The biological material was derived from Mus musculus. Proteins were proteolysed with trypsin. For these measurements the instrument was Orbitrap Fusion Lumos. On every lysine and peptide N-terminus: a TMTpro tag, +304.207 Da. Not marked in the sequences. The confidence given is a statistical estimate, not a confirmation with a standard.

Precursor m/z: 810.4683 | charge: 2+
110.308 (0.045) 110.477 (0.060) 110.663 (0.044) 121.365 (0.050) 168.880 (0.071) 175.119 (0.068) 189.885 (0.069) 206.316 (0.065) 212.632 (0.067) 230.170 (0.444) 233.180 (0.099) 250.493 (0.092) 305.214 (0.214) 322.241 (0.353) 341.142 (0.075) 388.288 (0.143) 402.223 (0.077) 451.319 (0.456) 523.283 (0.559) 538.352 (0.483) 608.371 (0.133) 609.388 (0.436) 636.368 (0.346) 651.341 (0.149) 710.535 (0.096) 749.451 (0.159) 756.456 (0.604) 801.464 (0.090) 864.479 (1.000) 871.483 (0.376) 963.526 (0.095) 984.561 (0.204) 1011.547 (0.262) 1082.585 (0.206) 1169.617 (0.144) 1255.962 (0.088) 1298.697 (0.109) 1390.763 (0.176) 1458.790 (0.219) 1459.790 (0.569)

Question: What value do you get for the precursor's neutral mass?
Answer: That works out to 1618.922 Da: (m/z − 1.00728) × 2.

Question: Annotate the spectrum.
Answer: b4 at 864.479, y4 at 756.456, b1 at 523.283, y2 at 538.352, y1 at 451.319, y3 at 609.388, y5 at 871.483, b2 at 636.368, b5 at 1011.547, tag ion at 305.214, b6 at 1082.585, y6 at 984.561, b3 at 749.451, b7 at 1169.617, a2 at 608.371, p-H2O++ at 801.464

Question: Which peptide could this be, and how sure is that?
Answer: W[Dioxidation]LLDFASK
Reliability: 0.90